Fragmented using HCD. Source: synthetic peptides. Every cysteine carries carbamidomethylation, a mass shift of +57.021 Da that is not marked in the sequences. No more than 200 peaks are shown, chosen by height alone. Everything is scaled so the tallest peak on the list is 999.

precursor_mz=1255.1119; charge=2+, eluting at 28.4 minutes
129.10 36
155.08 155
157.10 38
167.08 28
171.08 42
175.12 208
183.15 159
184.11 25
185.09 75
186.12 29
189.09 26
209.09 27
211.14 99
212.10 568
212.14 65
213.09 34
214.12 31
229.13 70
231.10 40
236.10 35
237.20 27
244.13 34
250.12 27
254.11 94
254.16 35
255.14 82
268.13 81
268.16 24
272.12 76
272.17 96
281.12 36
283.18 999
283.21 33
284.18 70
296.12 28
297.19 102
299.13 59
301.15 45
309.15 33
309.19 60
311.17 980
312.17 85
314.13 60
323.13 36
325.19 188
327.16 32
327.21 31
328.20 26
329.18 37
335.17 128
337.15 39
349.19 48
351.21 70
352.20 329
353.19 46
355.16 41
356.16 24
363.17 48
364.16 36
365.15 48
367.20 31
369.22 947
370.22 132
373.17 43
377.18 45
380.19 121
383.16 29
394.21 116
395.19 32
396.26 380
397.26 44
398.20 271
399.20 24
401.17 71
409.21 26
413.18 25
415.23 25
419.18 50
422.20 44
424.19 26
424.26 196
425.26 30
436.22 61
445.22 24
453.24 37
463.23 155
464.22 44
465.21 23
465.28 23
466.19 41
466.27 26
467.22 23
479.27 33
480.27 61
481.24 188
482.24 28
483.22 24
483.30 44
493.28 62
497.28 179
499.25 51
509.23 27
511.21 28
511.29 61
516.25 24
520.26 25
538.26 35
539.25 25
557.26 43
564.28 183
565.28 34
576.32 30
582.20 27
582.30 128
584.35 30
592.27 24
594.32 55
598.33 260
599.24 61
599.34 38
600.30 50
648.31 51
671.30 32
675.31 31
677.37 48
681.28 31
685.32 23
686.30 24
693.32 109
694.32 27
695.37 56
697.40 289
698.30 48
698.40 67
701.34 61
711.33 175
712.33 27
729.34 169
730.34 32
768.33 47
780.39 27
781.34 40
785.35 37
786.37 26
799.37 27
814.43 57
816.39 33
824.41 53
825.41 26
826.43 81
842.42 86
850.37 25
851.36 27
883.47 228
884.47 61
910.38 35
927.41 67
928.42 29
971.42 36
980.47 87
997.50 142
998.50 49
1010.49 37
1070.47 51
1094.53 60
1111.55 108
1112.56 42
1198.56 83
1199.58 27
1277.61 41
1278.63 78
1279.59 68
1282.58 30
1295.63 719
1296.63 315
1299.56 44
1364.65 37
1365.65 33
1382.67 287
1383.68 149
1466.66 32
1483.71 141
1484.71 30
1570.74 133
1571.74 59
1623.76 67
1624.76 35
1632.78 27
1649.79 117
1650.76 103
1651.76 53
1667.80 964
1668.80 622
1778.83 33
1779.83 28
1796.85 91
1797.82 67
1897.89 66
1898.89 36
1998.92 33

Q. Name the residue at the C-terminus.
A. R = arginine.

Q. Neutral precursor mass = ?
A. Result 2508.209 Da; calc: (m/z − 1.00728) × 2.

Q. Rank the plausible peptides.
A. IPGGVSTTEPSTSPSNNGEVTQPPR (0.99)

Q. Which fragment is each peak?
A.
311.17  int. PGGV
1667.80  y16
369.22  y3
1295.63  y12
1668.80  y16 M+1
212.10  int. PGG
396.26  a5
352.20  y3-NH3
1296.63  y12 M+1
697.40  y6
1382.67  y13
398.20  int. PGGVS
598.33  y5
883.47  y8
175.12  y1
424.26  b5
325.19  b4
497.28  y4
183.15  a2
155.08  int. PG
1383.68  y13 M+1
997.50  y9
1483.71  y14
1570.74  y15
1649.79  y16-H2O
1111.55  y10
1650.76  y16-NH3
297.19  a4
211.14  b2
272.17  y2
254.11  int. SPS-H2O
1796.85  y17
980.47  y9-NH3
842.42  b9
312.17  int. PGGV M+1
1198.56  y24^2+
255.14  y2-NH3
826.43  y7
272.12  int. SPS
185.09  int. PS
351.21  y3-H2O
698.40  y6 M+1
1897.89  y18
493.28  b6-H2O
884.47  y8 M+1
599.24  int. PSNNGE
511.29  b6
314.13  int. EPS
1094.53  y10-NH3
1571.74  y15 M+1
299.13  int. PSN
814.43  a9
695.37  b8-H2O
594.32  b7-H2O
824.41  b9-H2O
1651.76  y16-NH3 M+1
648.31  y12^2+
499.25  int. PGGVST
419.18  int. STTE
998.50  y9 M+1
301.15  int. GGVS
397.26  a5 M+1
557.26  int. PSTSPS
373.17  int. PSTS
171.08  int. ST-H2O
1112.56  y10 M+1
1277.61  y12-H2O
231.10  int. TE
157.10  int. GV
599.34  y5 M+1
329.18  int. VTQ
1364.65  y13-H2O
1898.89  y18 M+1
129.10  int. GV-CO
281.12  int. PSN-H2O
254.16  y2-H2O
213.09  int. TE-H2O
244.13  int. GVS
1998.92  y19
309.15  int. TQP-H2O
479.27  y4-H2O
1778.83  y17-H2O
1365.65  y13-H2O M+1
327.16  int. TQP
214.12  int. GGV
1484.71  y14 M+1
425.26  b5 M+1
296.12  int. EPS-H2O
167.08  int. PS-H2O
1779.83  y17-H2O M+1
825.41  b9-H2O M+1
189.09  int. ST
413.18  int. PSNN
268.16  b3
399.20  int. PGGVS M+1